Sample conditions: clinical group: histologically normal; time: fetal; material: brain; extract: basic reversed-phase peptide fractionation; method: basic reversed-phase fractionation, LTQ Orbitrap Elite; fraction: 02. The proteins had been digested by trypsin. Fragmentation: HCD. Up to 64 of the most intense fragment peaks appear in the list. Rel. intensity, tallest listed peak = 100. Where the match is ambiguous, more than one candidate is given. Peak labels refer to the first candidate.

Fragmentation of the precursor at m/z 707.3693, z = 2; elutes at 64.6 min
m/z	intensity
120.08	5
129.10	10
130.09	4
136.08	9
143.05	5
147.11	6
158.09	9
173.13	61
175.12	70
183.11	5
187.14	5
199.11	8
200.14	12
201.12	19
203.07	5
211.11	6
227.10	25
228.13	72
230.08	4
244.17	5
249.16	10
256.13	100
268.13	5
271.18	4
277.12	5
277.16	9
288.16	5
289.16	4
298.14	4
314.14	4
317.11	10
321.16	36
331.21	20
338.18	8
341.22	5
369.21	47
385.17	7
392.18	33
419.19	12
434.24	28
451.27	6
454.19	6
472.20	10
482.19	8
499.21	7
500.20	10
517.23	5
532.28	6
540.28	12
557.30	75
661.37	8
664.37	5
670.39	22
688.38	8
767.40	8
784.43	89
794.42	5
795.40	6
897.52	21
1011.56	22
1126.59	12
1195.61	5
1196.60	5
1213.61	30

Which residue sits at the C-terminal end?
Arginine, symbol R.

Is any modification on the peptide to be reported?
Yes. Modification(s): deamidation on Q10.

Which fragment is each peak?
y1: 175.12
y3: 331.21
y5: 557.30
y6: 670.39
y7: 784.43
y8: 897.52
y9: 1011.56
y10: 1126.59
y11: 1213.61
b2: 201.12
b3: 288.16
b5: 517.23
y1-17: 158.09
y5-17: 540.28
y7-17: 767.40
y11-18: 1195.61
y11-17: 1196.60
b2-18: 183.11
b4-18: 385.17
b5-18: 499.21
b5-17: 500.20
a2: 173.13
int(PQ(deam)-28): 199.11
int(NI-28): 200.14
int(SD): 203.07
int(PQ(deam)): 227.10
int(NI): 228.13
int(DN): 230.08
int(SDN): 317.11
int(INL): 341.22

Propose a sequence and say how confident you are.
SLSDNINLPQ(deam)GVR, probability 99%

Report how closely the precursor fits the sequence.
Calculated m/z 707.3703 implies an error of -1.4 ppm.

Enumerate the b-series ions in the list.
b2, b3 and b5.

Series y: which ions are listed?
y1, y3, y5, y6, y7, y8, y9, y10 and y11.

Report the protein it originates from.
Neuronal migration protein doublecortin (DCX, O43602), residues 90 to 102.